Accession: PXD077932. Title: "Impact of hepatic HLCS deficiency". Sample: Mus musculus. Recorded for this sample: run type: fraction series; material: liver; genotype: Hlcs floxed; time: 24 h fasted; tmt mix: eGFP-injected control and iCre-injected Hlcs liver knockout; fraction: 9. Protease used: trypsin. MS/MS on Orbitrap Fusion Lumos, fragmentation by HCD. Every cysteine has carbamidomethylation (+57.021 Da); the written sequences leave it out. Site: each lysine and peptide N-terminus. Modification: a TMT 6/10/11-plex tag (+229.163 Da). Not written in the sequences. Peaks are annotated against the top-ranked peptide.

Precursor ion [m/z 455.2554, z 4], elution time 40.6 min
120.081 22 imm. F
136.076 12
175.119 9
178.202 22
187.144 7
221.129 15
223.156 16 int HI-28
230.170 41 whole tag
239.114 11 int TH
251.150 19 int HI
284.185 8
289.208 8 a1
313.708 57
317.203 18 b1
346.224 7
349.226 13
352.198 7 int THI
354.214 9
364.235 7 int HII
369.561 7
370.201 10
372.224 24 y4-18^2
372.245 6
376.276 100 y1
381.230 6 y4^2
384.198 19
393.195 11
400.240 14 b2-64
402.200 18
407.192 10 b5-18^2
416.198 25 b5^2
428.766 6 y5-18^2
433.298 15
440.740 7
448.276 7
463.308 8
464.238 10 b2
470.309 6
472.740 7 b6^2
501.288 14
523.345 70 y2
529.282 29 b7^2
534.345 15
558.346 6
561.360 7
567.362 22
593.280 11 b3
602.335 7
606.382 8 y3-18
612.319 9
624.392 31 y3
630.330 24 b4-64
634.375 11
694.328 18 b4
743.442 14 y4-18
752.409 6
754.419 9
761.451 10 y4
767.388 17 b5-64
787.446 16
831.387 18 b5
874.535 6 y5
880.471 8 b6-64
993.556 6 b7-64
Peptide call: SM[Oxidation]ETHIIHTFK
Reliability: confident
Modifications: oxidation on M2; Molecular formula: C76[13C]8H134N18[15N]2O22S; Matched intensity: 61%; Bond coverage: 10 of 10; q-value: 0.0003; From protein: Riboflavin kinase (Rfk, Q8CFV9); Protein's organism: Mus musculus; Order not shown by the fragments: none